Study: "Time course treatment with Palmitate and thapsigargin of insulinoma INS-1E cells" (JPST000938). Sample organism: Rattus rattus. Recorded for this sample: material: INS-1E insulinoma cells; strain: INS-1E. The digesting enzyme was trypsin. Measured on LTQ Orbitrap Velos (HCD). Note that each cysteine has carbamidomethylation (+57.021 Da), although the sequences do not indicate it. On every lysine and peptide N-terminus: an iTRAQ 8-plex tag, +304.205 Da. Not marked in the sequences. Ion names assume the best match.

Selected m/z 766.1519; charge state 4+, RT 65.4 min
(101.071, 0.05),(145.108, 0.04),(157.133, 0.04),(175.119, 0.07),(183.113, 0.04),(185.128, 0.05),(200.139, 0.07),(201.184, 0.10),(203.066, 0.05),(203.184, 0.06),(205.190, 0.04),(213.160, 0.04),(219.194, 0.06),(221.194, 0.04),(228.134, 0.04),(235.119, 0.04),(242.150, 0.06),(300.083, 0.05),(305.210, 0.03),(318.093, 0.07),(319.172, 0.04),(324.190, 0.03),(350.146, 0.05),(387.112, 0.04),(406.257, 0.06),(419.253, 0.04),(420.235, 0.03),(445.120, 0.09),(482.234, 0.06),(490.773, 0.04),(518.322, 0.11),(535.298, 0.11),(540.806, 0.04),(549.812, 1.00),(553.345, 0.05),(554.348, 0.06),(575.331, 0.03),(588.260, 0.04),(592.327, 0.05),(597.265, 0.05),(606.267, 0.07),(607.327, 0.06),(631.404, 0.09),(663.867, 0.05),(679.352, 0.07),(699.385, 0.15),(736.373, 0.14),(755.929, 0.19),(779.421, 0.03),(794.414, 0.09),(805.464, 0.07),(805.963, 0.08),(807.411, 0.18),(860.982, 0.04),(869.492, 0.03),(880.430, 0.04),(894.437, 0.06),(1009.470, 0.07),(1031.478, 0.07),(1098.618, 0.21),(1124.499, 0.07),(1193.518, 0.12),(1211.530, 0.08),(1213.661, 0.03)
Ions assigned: 549.81 is y7^2+, 1098.62 is y7, 755.93 is y11^2+, 807.41 is b6, 699.39 is y10^2+, 736.37 is b5, 1193.52 is b10-18, 535.30 is b2, 1211.53 is b10, 805.96 is y12^2+ isotope, 175.12 is y1, 200.14 is int QV-28, 1009.47 is b8, 318.09 is int SDD, 1124.50 is b9, 805.46 is y12^2+, 679.35 is b4, 482.23 is y4, 242.15 is int LQ, 406.26 is b1, 607.33 is y8^2+, 894.44 is b7, 663.87 is y9^2+, 203.07 is int SD, 185.13 is int LA, 592.33 is b3, 300.08 is int SDD-18, 101.07 is imm(Q), 228.13 is int QV, 157.13 is int LA-28, 213.16 is int VL, 319.17 is y3, 860.98 is y13-17^2+, 540.81 is y7-18^2+, 779.42 is a6, 305.21 is tag ion, 869.49 is y13^2+
Best hit: TEGSGASDDSLQVLALDPSKYGSR (almost certain, 99%)
Modified residues: only the fixed ones | Calculated mass: 3060.5825 Da | Precursor mass error: -1.3 ppm | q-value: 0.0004 | Source protein: ADNP homeobox 2 (Adnp2, A0ABK0LN30) | Stretches of unproven order: P18-K20, G22-S23